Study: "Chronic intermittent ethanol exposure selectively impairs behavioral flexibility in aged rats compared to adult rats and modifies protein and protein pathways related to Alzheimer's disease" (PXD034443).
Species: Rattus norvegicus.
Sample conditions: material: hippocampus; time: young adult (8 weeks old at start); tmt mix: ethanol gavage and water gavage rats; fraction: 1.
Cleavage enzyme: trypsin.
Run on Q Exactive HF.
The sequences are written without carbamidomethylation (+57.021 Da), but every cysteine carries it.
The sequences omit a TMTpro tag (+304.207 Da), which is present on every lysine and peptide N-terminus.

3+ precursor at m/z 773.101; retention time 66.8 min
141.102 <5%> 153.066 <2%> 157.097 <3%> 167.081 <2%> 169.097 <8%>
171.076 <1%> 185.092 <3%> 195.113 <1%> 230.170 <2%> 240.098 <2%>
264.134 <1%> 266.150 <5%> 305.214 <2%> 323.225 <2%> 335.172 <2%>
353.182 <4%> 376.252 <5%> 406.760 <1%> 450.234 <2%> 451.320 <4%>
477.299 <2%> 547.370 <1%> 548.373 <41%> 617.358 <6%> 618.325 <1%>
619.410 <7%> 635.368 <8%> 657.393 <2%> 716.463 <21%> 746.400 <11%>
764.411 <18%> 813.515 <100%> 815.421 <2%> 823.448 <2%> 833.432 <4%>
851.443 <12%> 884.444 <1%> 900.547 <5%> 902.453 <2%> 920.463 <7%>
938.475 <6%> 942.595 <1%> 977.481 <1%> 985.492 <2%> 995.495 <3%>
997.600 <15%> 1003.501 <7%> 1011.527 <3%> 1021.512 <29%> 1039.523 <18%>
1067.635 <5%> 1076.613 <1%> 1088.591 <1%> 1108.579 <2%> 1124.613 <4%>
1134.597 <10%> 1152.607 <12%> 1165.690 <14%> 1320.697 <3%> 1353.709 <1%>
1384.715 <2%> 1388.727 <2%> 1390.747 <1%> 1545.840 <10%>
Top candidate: ATGTESSTIPAPSPPAPK, 99%
Mods: only the fixed ones
Formula: C90[13C]14H171N21[15N]4O33
Share of listed intensity explained: 86%
Cleavages seen: 15 of 17
Precursor neutral mass: 2316.281 Da
Peaks accounted for: 451.32 [y1 +K], 548.37 [y2 +P], 619.41 [y3 +A], 716.46 [y4 +P], 813.52 [y5 +P], 900.55 [y6 +S], 997.60 [y7 +P], 1165.69 [y9 +PA], 376.25 [b1 +A], 477.30 [b2 +T], 635.37 [b4 +GT], 764.41 [b5 +E], 851.44 [b6 +S], 938.48 [b7 +S], 1039.52 [b8 +T], 1152.61 [b9 +I], 1320.70 [b11 +PA], 617.36 [b4-H2O], 746.40 [b5-H2O], 833.43 [b6-H2O], 920.46 [b7-H2O], 1021.51 [b8-H2O], 1134.60 [b9-H2O], 823.45 [a6], 1011.53 [a8], 1124.61 [a9], 141.10 [int. PA-CO], 157.10 [int. PS-CO], 167.08 [int. PS-H2O], 169.10 [int. PA], 185.09 [int. PS], 195.11 [int. PP], 266.15 [int. PAP], 353.18 [int. PAPS], 450.23 [int. PAPSP], 305.21 [intact tag]